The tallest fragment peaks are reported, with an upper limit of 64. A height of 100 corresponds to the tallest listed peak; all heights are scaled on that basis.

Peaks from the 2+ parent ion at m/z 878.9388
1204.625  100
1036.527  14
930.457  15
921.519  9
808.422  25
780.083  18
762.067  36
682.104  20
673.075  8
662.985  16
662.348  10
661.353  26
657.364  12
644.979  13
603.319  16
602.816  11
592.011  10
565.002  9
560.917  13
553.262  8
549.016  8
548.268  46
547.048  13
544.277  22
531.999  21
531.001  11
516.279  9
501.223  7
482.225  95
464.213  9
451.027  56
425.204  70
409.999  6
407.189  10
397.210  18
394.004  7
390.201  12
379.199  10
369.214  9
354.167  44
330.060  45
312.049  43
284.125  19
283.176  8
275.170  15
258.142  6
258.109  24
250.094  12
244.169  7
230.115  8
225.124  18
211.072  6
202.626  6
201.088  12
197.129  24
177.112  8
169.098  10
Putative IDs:
* [Gln->pyro-Glu]-QIEAGAPADLFISADQK (confident, 99%)
Formula: C78H121N19O27
Monoisotopic mass: 1755.8679 Da
Precursor error: -2.8 ppm
Intensity explained: 58%
Precursor neutral mass: 1755.863 Da
Peaks accounted for: 275.170 [y2+], 390.201 [y3+], 548.268 [y5+], 661.353 [y6+], 808.422 [y7+], 1036.527 [y9+], 1204.625 [y11+], 602.816 [y11++], 225.124 [b2+], 354.167 [b3+], 425.204 [b4+], 482.225 [b5+], 553.262 [b6+], 258.142 [y2-NH3+], 407.189 [b4-H2O+], 464.213 [b5-H2O+], 197.129 [a2+], 397.210 [a4+], 169.098 [int(AP)], 201.088 [int(EA)], 258.109 [int(EAG)], 284.125 [int(PAD)], 544.277 [int(PADLF)], 657.364 [int(PADLFI)], 603.319 [y11++ 13C]

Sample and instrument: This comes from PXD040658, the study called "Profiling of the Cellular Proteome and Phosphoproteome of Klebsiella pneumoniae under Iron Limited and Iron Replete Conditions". Sample from Escherichia coli. Conditions of this sample: strain: ATCC 700721; material: cells; treatment: iron replete (10 µM FeSO4); medium: M9 minimal medium; extract: phosphopeptide enrichment (TiO2). Proteins were proteolysed with trypsin. Precursors were fragmented using HCD; instrument: Orbitrap Exploris 240.